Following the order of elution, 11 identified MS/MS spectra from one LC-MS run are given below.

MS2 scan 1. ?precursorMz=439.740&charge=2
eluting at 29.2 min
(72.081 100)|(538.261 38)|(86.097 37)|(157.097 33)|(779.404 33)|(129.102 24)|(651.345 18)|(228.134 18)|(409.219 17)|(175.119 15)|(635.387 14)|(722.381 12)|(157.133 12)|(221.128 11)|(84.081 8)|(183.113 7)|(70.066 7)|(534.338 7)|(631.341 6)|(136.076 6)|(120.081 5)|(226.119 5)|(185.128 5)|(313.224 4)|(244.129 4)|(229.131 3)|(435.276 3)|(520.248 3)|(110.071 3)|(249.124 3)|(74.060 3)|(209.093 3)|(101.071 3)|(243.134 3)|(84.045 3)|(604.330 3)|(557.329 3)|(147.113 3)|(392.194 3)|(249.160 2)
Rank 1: VGAIEYAR
Match confidence: confident, 99%
Share of listed intensity explained: 78%; Bonds covered: 6 of 7; Source protein: CTP synthase (pyrG, A0A9R0P1N3)
Assigned peaks: 72.081 (imm V) | 538.261 (y4) | 86.097 (imm L/I) | 157.097 (b2) | 779.404 (y7) | 129.102 (a2) | 651.345 (y5) | 228.134 (b3) | 409.219 (y3) | 175.119 (y1) | 722.381 (y6) | 157.133 (int(AI-CO)) | 136.076 (imm Y) | 185.128 (int(AI)) | 229.131 (y2-NH3) | 520.248 (y4-H2O) | 243.134 (int(IE)) | 84.045 (imm E-H2O) | 392.194 (y3-NH3)

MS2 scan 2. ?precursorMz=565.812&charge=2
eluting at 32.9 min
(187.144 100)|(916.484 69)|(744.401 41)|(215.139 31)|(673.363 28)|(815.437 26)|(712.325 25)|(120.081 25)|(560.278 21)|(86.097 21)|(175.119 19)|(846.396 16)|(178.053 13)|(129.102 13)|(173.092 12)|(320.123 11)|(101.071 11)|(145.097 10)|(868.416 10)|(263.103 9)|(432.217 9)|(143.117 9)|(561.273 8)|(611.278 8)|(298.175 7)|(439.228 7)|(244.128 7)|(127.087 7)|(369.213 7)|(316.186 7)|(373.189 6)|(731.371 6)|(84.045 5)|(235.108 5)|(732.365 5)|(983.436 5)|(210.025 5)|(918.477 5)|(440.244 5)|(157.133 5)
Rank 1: TLTAALQQER
Match confidence: confident, 99%
Share of listed intensity explained: 67%; Bonds covered: 7 of 9; Source protein: histidine kinase (RAM_12665, A0A9R0U7W1)
Assigned peaks: 187.144 (a2) | 916.484 (y8) | 744.401 (y6) | 215.139 (b2) | 673.363 (y5) | 815.437 (y7) | 560.278 (y4) | 86.097 (imm L/I) | 175.119 (y1) | 173.092 (int(TA)) | 101.071 (imm Q) | 145.097 (int(TA-CO)) | 432.217 (y3) | 298.175 (b3-H2O) | 244.128 (int(TAA)) | 369.213 (b4-H2O) | 316.186 (b3) | 84.045 (imm E-H2O)

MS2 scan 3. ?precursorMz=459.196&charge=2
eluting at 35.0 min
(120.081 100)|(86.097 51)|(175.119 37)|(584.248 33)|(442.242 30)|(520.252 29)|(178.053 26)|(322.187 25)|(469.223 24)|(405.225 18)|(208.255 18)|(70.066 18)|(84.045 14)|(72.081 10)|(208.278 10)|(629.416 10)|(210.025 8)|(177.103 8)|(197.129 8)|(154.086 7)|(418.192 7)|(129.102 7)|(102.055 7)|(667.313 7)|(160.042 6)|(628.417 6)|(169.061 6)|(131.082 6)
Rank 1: EGFDM(ox)FR
Match confidence: confident, 99%
Share of listed intensity explained: 55%; Bonds covered: 4 of 6; Source protein: Protein translocase subunit SecA (secA, A0A9R0UD92)
Assigned peaks: 120.081 (imm F) | 175.119 (y1) | 584.248 (y4) | 520.252 (y4-CH4SO) | 322.187 (y2) | 469.223 (y3) | 405.225 (y3-CH4SO) | 84.045 (imm E-H2O) | 102.055 (a1) | 169.061 (b2-H2O)

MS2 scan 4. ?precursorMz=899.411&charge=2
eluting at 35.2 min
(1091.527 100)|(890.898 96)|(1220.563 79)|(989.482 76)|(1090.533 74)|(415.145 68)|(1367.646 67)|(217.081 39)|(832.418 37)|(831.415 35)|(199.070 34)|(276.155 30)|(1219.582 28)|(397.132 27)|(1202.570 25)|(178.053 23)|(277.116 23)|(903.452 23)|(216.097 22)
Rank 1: QSSEFETSAAQNLEEK
Match confidence: probable, 90%
Share of listed intensity explained: 76%; Bonds covered: 6 of 15; Source protein: UDP-galactopyranose mutase (RAM_01135, A0A9R0NQG3)
Assigned peaks: 1091.527 (y10 iso1) | 890.898 (p-NH3 2+) | 989.482 (y9) | 1090.533 (y10) | 415.145 (b4-NH3) | 217.081 (int(SE)) | 832.418 (y7 iso1) | 831.415 (y7) | 199.070 (b2-NH3) | 276.155 (y2) | 1219.582 (y11) | 1202.570 (y11-NH3) | 277.116 (int(EF)) | 216.097 (b2)

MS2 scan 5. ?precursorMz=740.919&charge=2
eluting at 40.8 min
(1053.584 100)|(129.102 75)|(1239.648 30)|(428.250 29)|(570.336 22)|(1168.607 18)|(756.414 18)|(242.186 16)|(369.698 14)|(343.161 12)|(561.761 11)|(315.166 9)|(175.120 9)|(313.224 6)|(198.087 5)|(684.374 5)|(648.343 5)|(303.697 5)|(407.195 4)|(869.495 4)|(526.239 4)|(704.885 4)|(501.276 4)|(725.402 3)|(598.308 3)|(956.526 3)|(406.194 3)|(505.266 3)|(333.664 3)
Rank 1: LKADPSLWPQAVR
Match confidence: confident, 99%
Share of listed intensity explained: 63%; Bonds covered: 9 of 12; Source protein: Cytochrome P450 (RAM_03255, A0A9R0NR85)
Assigned peaks: 1053.584 (y9) | 1239.648 (y11) | 428.250 (b4) | 570.336 (y5) | 1168.607 (y10) | 756.414 (y6) | 242.186 (b2) | 315.166 (int(KAD)) | 175.120 (y1) | 313.224 (b3) | 684.374 (y12 2+) | 869.495 (y7) | 956.526 (y8)

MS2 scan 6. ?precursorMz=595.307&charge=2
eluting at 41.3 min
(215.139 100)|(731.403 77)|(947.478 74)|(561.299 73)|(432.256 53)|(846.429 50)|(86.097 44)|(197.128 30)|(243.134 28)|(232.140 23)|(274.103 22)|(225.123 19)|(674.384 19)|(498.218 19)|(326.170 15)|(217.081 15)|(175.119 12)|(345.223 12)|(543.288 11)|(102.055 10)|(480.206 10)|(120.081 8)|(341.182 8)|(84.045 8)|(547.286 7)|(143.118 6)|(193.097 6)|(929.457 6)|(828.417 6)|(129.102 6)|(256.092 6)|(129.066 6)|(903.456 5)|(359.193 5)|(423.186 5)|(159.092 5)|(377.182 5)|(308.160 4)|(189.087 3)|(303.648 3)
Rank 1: ELTDGLESLGR
Match confidence: confident, 99%
Share of listed intensity explained: 85%; Bonds covered: 9 of 10; Source protein: ATP synthase subunit delta (atpH, A0A9R0P4Z2)
Assigned peaks: 215.139 (a2) | 731.403 (y7) | 947.478 (y9) | 561.299 (y5) | 432.256 (y4) | 846.429 (y8) | 86.097 (imm L/I) | 243.134 (b2) | 232.140 (y2) | 274.103 (int(TDG)) | 225.123 (b2-H2O) | 674.384 (y6) | 498.218 (b5-H2O) | 326.170 (b3-H2O) | 217.081 (int(TD)) | 175.119 (y1) | 345.223 (y3) | 543.288 (y5-H2O) | 102.055 (a1) | 84.045 (imm E-H2O) | 828.417 (y8-H2O) | 256.092 (int(TDG-H2O)) | 189.087 (int(TD-CO))

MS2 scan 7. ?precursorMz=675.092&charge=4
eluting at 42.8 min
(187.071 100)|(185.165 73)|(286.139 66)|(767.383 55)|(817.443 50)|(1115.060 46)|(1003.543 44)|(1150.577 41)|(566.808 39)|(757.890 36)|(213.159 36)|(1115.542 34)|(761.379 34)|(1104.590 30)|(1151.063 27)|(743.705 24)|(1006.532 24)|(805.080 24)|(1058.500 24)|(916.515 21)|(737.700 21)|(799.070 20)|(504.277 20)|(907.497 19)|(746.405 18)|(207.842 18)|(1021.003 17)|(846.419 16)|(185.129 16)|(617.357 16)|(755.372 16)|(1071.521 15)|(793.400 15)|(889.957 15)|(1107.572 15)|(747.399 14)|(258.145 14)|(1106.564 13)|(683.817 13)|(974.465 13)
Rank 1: GEVIASTFDRPPADHTSVAELSIER
Match confidence: probable, 90%
Share of listed intensity explained: 33%; Bonds covered: 9 of 24; Source protein: Transcription termination factor Rho (rho, A0A9R0P577)
Assigned peaks: 187.071 (b2) | 286.139 (b3) | 817.443 (y7) | 1003.543 (y9) | 1104.590 (y10) | 916.515 (y8) | 504.277 (y4) | 746.405 (y6) | 617.357 (y5) | 258.145 (a3)

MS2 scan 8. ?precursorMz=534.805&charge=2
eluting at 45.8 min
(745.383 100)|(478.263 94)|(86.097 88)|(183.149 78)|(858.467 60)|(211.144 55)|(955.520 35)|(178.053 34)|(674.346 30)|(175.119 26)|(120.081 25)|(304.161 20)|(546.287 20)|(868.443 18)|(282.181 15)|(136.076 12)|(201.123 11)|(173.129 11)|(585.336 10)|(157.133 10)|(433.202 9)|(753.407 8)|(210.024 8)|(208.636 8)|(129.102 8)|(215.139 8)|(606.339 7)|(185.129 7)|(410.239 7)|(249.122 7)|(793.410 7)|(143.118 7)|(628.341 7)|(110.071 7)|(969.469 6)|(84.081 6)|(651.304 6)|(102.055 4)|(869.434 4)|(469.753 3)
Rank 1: IPLAQLEER
Match confidence: confident, 99%
Share of listed intensity explained: 75%; Bonds covered: 8 of 8; Source protein: Two-component system response regulator (RAM_00680, A0A9R0NQA8)
Assigned peaks: 745.383 (y6) | 478.263 (y8 2+) | 86.097 (imm L/I) | 183.149 (a2) | 858.467 (y7) | 211.144 (b2) | 955.520 (y8) | 674.346 (y5) | 175.119 (y1) | 304.161 (y2) | 546.287 (y4) | 282.181 (int(PLA)) | 157.133 (int(LA-CO)) | 433.202 (y3) | 185.129 (int(LA)) | 410.239 (int(PLAQ)) | 102.055 (imm E) | 469.753 (y8-NH3 2+)

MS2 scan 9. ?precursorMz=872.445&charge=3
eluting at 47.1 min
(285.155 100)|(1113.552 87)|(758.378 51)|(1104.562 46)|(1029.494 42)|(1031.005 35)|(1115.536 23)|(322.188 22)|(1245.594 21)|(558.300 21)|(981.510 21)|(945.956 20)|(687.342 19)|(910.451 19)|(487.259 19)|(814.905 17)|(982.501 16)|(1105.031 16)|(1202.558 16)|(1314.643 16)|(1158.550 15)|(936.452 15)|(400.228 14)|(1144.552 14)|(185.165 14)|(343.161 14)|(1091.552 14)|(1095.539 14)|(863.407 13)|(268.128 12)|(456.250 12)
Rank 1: VLDGAVAVFDGKEGVEPQSEQVWR
Match confidence: probable, 90%
Share of listed intensity explained: 27%; Bonds covered: 8 of 23; Source protein: Elongation factor G (fusA, A0A9R0NRC4)
Assigned peaks: 1029.494 (y8) | 1031.005 (y18 2+) | 945.956 (y16 2+) | 814.905 (y14 2+) | 1314.643 (y11) | 1158.550 (y9) | 1144.552 (y21 2+) | 185.165 (a2) | 343.161 (int(DGAV)) | 863.407 (y15-H2O 2+) | 456.250 (b5)

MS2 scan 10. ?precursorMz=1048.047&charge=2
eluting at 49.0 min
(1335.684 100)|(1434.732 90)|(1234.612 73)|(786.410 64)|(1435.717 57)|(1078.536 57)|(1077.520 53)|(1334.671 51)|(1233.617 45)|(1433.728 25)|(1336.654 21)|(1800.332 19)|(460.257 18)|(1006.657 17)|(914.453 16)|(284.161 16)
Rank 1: TTVFNVVTGVYQPTEGQVR
Match confidence: probable, 90%
Share of listed intensity explained: 40%; Bonds covered: 6 of 18; Source protein: Branched-chain amino acid ABC transporter ATPase (RAM_31495, A0A9R0UBE2)
Assigned peaks: 786.410 (y7) | 1077.520 (y9) | 1334.671 (y12) | 1233.617 (y11) | 1433.728 (y13) | 460.257 (int(VFNV)) | 914.453 (y8) | 284.161 (b3-H2O)

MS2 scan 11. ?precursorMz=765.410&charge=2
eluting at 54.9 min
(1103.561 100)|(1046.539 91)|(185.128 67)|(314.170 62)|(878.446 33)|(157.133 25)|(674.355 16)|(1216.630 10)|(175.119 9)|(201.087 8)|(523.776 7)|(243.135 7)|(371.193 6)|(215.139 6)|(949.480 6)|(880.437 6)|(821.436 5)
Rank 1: LAELGPAGFAEWLR
Match confidence: confident, 99%
Share of listed intensity explained: 99%; Bonds covered: 9 of 13; Source protein: Pyruvate carboxylase (RAM_08940, A0A9R0NT92)
Assigned peaks: 1103.561 (y10) | 1046.539 (y9) | 185.128 (b2) | 314.170 (b3) | 878.446 (y7) | 157.133 (a2) | 674.355 (y5) | 1216.630 (y11) | 175.119 (y1) | 201.087 (int(AE)) | 523.776 (y9 2+) | 243.135 (int(EL)) | 371.193 (int(AELG)) | 215.139 (int(EL-CO)) | 949.480 (y8) | 821.436 (y6)

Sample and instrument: The sample is from Amycolatopsis mediterranei S699. Cells lysed in SDS/DTT buffer with heat-freeze cycles and bead beating, acetone/TCA precipitation, trypsin digestion (in-solution or in-gel), nanoLC C18 reversed-phase with data-dependent MS/MS on an Orbitrap. Conditions of this sample: material: cells. Proteolysis: trypsin. What were the spectra measured on? Q Exactive.